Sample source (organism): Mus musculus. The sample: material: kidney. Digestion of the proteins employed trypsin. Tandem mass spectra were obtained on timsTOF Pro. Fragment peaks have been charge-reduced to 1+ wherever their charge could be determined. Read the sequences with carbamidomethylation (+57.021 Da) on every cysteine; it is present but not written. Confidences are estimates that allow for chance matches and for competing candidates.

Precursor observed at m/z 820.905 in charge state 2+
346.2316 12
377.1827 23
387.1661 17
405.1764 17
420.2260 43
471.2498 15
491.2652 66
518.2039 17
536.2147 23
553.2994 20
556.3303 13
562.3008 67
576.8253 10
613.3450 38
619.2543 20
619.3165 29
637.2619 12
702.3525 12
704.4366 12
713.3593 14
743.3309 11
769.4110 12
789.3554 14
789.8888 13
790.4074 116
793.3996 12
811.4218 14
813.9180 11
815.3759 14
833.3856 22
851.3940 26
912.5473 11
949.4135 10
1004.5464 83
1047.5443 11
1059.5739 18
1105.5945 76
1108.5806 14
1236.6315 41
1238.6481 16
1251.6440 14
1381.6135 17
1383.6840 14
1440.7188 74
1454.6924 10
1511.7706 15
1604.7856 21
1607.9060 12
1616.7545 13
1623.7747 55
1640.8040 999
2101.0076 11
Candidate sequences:
- EAGFMTK[hydroxyisobutyryl]DLAACIK, 90%
Mods: hydroxyisobutyrylation on K7
Elemental formula: C71H117N17O23S2
Theoretical neutral mass: 1639.7950 Da
Bonds covered: 11 of 13
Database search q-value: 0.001
Protein match: Isocitrate dehydrogenase [NADP] cytoplasmic (Idh1, O88844)
Residues: 368-381
Precursor neutral mass: 1639.795 Da
Peptide ends: one end was not made by the enzyme
Residues the ladder does not order: D8-L9, I13-K14
Identified fragments: 377.1827 a4; 387.1661 b4-H2O; 405.1764 b4; 420.2260 y3; 491.2652 y4; 518.2039 b5-H2O; 536.2147 b5; 553.2994 y9++; 562.3008 y5; 619.2543 b6-H2O; 637.2619 b6; 790.4074 y7; 833.3856 b7-H2O; 851.3940 b7; 1004.5464 y8; 1105.5945 y9; 1236.6315 y10; 1381.6135 b12; 1383.6840 y11; 1440.7188 y12; 1511.7706 y13; 1640.8040 p